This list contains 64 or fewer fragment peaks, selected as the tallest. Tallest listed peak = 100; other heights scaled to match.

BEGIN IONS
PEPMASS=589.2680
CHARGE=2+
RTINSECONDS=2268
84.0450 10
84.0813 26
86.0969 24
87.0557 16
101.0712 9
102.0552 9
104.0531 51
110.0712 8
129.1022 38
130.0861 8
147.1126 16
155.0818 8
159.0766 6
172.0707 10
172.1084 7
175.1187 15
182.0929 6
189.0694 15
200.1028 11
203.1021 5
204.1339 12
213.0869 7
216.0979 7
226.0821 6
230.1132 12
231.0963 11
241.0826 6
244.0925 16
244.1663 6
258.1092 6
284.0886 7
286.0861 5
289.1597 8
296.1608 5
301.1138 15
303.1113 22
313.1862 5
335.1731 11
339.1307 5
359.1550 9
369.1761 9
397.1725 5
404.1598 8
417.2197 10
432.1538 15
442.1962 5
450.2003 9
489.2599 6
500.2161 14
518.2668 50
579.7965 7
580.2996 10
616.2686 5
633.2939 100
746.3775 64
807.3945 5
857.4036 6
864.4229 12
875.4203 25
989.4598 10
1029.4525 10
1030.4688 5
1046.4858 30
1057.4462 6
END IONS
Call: MGNEIDTQNR, 99%
Modified residues: none | Molecular formula: C45H76N16O19S | Monoisotopic mass: 1176.5193 Da | Bond coverage: 9 of 9 | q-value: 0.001 | Precursor neutral mass: 1176.521 Da
Fragment ions:
immonium E-H2O 84.0450
immonium L/I 86.0969
immonium N 87.0557
immonium Q 101.0712
immonium E 102.0552
immonium M 104.0531
internal GN 172.0707
y1 175.1187
b2 189.0694
internal NE-CO 216.0979
internal NE-H2O 226.0821
internal TQ 230.1132
internal NE 244.0925
b3-NH3 286.0861
y2 289.1597
internal GNE 301.1138
b3 303.1113
a4 404.1598
y3 417.2197
b4 432.1538
y4 518.2668
y5-NH3 616.2686
y5 633.2939
y6 746.3775
y7-H2O 857.4036
y7 875.4203
y8 989.4598
y9-NH3 1029.4525
y9 1046.4858

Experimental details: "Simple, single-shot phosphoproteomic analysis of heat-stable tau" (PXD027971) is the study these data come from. The study's record names Macaca mulatta and Rattus norvegicus. Recorded for this sample: material: dorsolateral prefrontal cortex; time: 25.3 years of age; age group: aged; extract: heat-stable fraction, total lysate (unenriched). Cleaved with trypsin. Acquisition instrument: Q Exactive.